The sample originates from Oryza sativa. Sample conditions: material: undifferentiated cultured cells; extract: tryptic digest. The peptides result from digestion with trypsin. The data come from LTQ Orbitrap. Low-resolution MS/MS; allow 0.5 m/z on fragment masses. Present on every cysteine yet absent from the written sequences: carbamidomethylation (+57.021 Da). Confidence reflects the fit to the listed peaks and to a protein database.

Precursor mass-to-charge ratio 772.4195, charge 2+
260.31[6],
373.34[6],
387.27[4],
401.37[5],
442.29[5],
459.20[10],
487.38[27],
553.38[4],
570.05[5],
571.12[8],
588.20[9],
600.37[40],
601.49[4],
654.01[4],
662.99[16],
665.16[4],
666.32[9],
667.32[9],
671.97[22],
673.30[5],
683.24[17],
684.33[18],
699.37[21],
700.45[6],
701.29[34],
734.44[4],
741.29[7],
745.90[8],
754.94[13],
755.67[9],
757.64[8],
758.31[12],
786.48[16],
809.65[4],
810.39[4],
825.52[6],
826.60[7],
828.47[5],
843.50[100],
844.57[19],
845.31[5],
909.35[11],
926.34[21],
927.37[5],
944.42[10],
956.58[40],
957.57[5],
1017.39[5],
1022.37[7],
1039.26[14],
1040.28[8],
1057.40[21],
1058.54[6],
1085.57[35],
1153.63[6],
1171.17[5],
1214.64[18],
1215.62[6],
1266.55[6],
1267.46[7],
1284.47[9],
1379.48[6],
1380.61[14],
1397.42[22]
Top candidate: SNQEELGSVLNLLK (confidence 99%)
Formula: C66H114N18O24
Error: -0.6 ppm
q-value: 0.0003
Residues the ladder does not order: S1-N2, L13-K14
Ion assignments: 260.31 y2, 373.34 y3, 487.38 y4, 600.37 y5, 699.37 y6, 786.48 y7, 843.50 y8, 956.58 y9, 1085.57 y10, 1214.64 y11, 671.97 y12(2+), 459.20 b4, 588.20 b5, 701.29 b6, 758.31 b7, 845.31 b8, 944.42 b9, 1057.40 b10, 1284.47 b12, 825.52 y8-H2O, 662.99 y12-H2O(2+), 570.05 b5-H2O, 571.12 b5-NH3, 683.24 b6-H2O, 684.33 b6-NH3, 741.29 b7-NH3, 926.34 b9-H2O, 1153.63 b11-H2O, 1266.55 b12-H2O, 1380.61 b13-NH3, 673.30 a6, 601.49 y5 M+1, 700.45 y6 M+1, 844.57 y8 M+1, 957.57 y9 M+1, 1058.54 b10 M+1, 1215.62 y11 M+1